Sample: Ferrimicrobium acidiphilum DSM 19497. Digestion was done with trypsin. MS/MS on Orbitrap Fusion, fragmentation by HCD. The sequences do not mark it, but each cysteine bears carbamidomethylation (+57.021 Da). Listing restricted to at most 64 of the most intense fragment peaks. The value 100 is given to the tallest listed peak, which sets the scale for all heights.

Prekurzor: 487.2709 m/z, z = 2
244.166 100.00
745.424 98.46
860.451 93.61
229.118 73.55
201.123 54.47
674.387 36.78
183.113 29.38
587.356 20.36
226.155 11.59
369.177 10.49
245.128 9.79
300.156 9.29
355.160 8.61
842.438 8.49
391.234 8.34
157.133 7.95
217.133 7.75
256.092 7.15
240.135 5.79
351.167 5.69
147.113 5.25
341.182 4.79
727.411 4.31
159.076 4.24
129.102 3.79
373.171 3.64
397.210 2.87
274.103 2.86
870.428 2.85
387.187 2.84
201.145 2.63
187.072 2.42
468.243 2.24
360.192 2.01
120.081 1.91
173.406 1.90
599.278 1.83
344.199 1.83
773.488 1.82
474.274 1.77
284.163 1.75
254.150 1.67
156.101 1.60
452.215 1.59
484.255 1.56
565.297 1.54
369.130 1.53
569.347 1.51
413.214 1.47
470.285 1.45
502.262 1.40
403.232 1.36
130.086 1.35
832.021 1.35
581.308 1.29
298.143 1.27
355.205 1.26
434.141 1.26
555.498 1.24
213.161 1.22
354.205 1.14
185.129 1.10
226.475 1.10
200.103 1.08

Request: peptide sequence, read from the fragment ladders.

Precursor (2+) at m/z 487.2709: neutral mass 972.527 Da.

y series read C-terminus first; origin at water plus a proton (19.018):
y1 147.113: +128.095 = K
y2 244.166: +97.053 = P
y3 391.234: +147.068 = F
y5 587.356: +196.122 = perhaps P + V (order unknown)
y6 674.387: +87.031 = S
y7 745.424: +71.037 = A
y8 860.451: +115.027 = D
Last y ion to whole peptide (MH+): 113.08 = L/I

Beginning at a proton (1.007), read the b ions from the N-terminus:
b2 229.118: +228.111 = perhaps D + L/I, or E + V, or M + P (order unknown)
b3 300.156: +71.038 = A
b4 387.187: +87.031 = S

These steps get as far as LDAS<gap 196.122>FPK, leaving the gaps open. Read L as L or I.

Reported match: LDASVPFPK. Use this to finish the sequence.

196.122 = VP (calculated 196.121)
Its calculated mass is 972.528 Da, and the precursor gives 972.527.

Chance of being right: 99%
Peaks accounted for:
120.081,imm. F
129.102,y1-18
130.086,y1-17
147.113,y1
159.076,internal AS
187.072,internal DA
201.123,a2
217.133,internal PF-28
226.155,y2-18
229.118,b2
244.166,y2
245.128,internal PF
256.092,internal DAS-18
274.103,internal DAS
300.156,b3
344.199,internal VPF
369.177,b4-18
373.171,internal DASV
387.187,b4
391.234,y3
468.243,b5-18
565.297,b6-18
587.356,y5
674.387,y6
727.411,y7-18
745.424,y7
842.438,y8-18
860.451,y8